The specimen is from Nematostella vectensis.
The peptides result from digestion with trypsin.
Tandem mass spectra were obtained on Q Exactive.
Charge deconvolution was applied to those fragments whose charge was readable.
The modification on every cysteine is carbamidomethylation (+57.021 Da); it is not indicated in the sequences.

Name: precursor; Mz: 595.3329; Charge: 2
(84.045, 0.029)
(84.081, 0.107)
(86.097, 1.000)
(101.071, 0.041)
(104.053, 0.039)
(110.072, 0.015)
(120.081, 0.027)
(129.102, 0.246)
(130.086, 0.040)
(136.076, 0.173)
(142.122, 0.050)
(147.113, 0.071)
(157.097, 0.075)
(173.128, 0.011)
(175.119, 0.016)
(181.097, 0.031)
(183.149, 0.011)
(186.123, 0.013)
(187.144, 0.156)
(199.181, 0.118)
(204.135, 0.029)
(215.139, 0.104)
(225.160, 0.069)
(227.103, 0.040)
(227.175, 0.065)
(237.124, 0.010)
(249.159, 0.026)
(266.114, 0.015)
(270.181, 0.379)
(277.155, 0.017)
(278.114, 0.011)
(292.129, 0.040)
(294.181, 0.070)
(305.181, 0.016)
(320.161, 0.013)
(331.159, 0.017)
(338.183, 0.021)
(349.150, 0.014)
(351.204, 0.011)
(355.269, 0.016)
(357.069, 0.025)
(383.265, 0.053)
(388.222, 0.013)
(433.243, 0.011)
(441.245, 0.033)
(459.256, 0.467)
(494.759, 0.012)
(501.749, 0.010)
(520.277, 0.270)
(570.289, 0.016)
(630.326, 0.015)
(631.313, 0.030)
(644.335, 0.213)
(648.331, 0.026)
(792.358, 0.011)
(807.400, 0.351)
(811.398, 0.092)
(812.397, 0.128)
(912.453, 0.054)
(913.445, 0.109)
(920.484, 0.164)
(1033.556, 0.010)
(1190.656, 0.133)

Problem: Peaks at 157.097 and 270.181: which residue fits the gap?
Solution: The gap is 113.084, which matches leucine or isoleucine (L/I), residue mass 113.084.

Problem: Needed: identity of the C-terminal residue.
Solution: Lysine (K).

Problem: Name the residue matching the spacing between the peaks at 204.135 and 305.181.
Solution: A gap of 101.046 fits threonine (T), residue mass 101.048.

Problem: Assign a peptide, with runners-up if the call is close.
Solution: GVILYGQPGTGK (99%)

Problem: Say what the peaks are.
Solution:
84.045: immonium Q-17
84.081: immonium K-17
86.097: immonium L/I
101.071: immonium Q
129.102: a2
130.086: y1-17
136.076: immonium Y
147.113: y1
157.097: b2
186.123: y2-18
199.181: internal-IL-28
204.135: y2
227.175: internal-IL
249.159: internal-LY-28
270.181: b3
277.155: internal-LY
305.181: y3
349.150: internal-YGQ
355.269: a4
383.265: b4
441.245: y5-18
459.256: y5
570.289: y6-17
644.335: y7
807.400: y8
920.484: y9
1033.556: y10

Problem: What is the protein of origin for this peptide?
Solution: 26S proteasome regulatory subunit 4 (NEMVEDRAFT_v1g176351, A7T284), residues 222 to 233.

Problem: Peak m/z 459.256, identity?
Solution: The ion observed at m/z 459.256 is y5. It represents the last 5 residues (PGTGK), charge 1+.

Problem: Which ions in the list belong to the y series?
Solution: y1, y2, y3, y5, y7, y8, y9 and y10.

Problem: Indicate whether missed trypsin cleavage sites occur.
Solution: No site was missed.